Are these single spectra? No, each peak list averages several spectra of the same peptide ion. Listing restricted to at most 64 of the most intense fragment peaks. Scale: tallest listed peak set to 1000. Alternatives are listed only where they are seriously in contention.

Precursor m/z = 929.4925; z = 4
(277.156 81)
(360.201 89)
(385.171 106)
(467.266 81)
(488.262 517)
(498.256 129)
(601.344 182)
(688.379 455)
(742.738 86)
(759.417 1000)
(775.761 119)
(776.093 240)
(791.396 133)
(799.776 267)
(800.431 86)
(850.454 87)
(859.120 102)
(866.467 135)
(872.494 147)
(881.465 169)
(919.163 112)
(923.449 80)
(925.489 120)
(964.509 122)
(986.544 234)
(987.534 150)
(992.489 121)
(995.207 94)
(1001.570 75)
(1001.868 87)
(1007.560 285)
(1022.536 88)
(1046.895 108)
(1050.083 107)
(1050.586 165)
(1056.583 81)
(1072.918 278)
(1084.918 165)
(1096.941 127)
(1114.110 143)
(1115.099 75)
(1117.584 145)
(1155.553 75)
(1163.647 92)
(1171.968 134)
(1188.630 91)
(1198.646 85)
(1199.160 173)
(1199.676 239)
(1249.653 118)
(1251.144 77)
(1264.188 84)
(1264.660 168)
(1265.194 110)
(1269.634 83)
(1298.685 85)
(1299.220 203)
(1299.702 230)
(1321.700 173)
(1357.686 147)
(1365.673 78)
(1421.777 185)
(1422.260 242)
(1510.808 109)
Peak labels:
  360.201 y(3)
  385.171 internal SPEA
  488.262 y(5)
  498.256 b(5)
  601.344 y(6)
  688.379 y(7)
  759.417 y(8)
  872.494 y(9)
  986.544 y(10)
  987.534 y(10)+i
  1096.941 y(33)³⁺
  1117.584 y(11)
  1188.630 y(12)
  1264.188 b(25)²⁺
  1299.702 b(26)²⁺
  1422.260 b(28)²⁺
Peptide call: ISPEAPVPVVKVN(deam)TIEERPGGAAN(deam)VAMNIASLGANAR, 0.90
Mods: deamidation on N13 and deamidation on N24; Bond coverage: 11 of 36; Species: Escherichia coli; Order not fixed by the main ion series: I1-E4, P6-V25, G33-A34, N35-R37

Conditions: The biological material was derived from Escherichia coli. The peptide ions were fragmented by HCD.